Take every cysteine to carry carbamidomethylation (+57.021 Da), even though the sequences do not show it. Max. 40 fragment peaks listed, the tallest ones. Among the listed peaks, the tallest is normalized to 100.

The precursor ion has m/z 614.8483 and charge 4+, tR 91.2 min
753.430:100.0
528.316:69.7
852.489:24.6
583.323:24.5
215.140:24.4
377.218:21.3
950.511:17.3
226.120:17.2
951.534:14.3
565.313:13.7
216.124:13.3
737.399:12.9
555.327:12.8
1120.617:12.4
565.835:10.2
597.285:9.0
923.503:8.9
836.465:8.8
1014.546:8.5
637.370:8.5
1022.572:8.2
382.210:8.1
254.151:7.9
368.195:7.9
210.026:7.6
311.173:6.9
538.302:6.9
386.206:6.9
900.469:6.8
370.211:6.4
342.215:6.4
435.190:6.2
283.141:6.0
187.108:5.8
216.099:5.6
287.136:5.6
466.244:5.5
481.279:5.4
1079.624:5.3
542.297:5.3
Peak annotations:
m/z 528.316: y6
m/z 753.430: y8 +PQ
m/z 377.218: y8^2+
m/z 1079.624: y12
m/z 370.211: b5
m/z 583.323: b8 +GGV
m/z 737.399: b10 +PG
m/z 836.465: b11 +V
m/z 950.511: b13 +GG
m/z 1120.617: b15 +LG
m/z 466.244: b7-H2O
m/z 565.313: b8-H2O
m/z 342.215: a5
m/z 555.327: a8
m/z 187.108: VS internal
m/z 216.099: SAG internal
m/z 226.120: PQ internal
m/z 254.151: GVP internal
m/z 283.141: QPG internal
m/z 287.136: SAGA internal
m/z 311.173: GGVP internal
m/z 368.195: PGVGG internal
m/z 382.210: PGAGV internal
m/z 481.279: PGVGGL internal
Proposed peptide: AGAGLGGVPGVGGLGVSAGAVVPQPGAGVK (90%)
Bonds covered: 9 of 29
Protein match: Elastin (ELN, P15502)
Species: Homo sapiens
Precursor neutral mass: 2455.364 Da

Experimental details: Sample organism: Homo sapiens. Decellularized scaffolds homogenized, reduced, alkylated, PNGase F and trypsin digested, C18 stage-tip desalted; nanoLC 90 min gradient, Orbitrap Fusion Lumos, HCD data-dependent acquisition, label-free. Sample details: material: decellularized lung tissue. Enzymatic digestion was performed using trypsin. The measurements used Orbitrap Fusion Lumos as the mass spectrometer and HCD for fragmentation.